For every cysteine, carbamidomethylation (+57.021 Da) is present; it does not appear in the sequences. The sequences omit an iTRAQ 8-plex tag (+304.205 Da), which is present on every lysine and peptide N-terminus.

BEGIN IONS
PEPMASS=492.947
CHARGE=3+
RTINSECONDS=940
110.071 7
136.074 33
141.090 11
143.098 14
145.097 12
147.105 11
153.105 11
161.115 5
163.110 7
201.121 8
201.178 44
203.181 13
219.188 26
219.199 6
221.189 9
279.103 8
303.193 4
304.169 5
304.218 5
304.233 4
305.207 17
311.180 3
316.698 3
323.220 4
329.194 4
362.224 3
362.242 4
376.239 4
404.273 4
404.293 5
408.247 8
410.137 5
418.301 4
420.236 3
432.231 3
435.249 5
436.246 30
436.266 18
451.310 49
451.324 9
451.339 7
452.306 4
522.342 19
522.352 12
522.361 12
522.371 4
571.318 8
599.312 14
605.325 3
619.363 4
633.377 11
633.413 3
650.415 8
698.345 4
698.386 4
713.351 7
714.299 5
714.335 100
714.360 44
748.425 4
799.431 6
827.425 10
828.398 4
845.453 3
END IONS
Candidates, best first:
#1 MYDIQAK (confident)
Modifications: only the fixed ones; Molecular formula: C52[13C]14H109N15[15N]2O18S; Matched intensity: 33%; Bond coverage: 6 of 6; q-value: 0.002; Measured neutral mass: 1475.819 Da
Fragment assignments: 136.074 -> Y immonium; 436.246 -> b(1)+; 451.324 -> y(1)+; 522.352 -> y(2)+; 571.318 -> a(2)+; 599.312 -> b(2)+; 633.377 -> y(3)-NH3+; 650.415 -> y(3)+; 714.335 -> b(3)+; 799.431 -> a(4)+; 827.425 -> b(4)+

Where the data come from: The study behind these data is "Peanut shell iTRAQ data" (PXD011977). Sampled organism(s): Arachis hypogaea. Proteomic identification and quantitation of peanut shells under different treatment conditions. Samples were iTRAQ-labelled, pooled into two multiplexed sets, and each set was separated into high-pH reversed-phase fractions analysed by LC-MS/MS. Recorded for this sample: run type: fraction series; material: shell; extract: high-pH reversed-phase peptide fraction; itraq channels: mixed treatment conditions. Digestion enzyme: trypsin. What were the spectra measured on? TripleTOF 5600.